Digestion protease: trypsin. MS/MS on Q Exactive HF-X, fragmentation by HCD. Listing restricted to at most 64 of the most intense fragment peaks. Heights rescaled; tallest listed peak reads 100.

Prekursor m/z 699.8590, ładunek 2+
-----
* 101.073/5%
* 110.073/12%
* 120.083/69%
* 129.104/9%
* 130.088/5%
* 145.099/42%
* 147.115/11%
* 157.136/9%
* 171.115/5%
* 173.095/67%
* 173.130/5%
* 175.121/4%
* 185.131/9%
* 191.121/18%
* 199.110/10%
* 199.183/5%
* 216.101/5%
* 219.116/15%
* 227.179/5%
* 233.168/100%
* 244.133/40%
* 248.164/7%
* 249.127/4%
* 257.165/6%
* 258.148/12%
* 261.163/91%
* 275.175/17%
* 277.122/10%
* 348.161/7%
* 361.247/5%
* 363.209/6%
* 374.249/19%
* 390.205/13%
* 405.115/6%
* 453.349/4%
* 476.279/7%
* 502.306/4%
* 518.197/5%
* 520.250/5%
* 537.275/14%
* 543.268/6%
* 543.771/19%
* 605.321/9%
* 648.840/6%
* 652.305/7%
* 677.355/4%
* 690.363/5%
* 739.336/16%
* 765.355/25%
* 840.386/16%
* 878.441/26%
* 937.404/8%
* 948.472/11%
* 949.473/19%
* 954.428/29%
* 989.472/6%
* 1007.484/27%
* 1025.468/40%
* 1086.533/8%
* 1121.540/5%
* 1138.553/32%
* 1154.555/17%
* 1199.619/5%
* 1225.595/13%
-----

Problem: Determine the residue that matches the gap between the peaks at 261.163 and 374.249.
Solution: The step is 113.086; leucine or isoleucine (L/I) has residue mass 113.084 and matches it.

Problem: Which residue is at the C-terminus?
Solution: The residue is lysine (K).

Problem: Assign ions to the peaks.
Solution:
y1 +K: 147.115
y2 +Q: 275.175
y3 +D: 390.205
y4 +F: 537.275
y5 +D: 652.305
y6 +S: 739.336
y7 +T: 840.386
y8 +N: 954.428
y9 +A: 1025.468
y10 +L: 1138.553
b2 +FL: 261.163
b3 +L: 374.249
y1-H2O: 129.104
y1-NH3: 130.088
y2-H2O: 257.165
y2-NH3: 258.148
y4-NH3: 520.250
y8-NH3: 937.404
a2: 233.168
LA-CO internal: 157.136
LA internal: 185.131
LL-CO internal: 199.183
NT internal: 216.101
LL internal: 227.179
imm. Q: 101.073
imm. F: 120.083

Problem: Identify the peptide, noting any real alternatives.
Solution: {"FLLANTSDFDQK": "almost certain"}

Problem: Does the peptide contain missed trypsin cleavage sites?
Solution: Missed sites: 0.

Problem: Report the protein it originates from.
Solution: Isoleucine--tRNA ligase (ileS, A0AAW8R899, Carnobacterium divergens), residues 652 to 663.

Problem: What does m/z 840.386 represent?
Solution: It is y7 at m/z 840.386: the last 7 residues (TSDFDQK), charge 1+.

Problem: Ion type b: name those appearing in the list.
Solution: b2 and b3.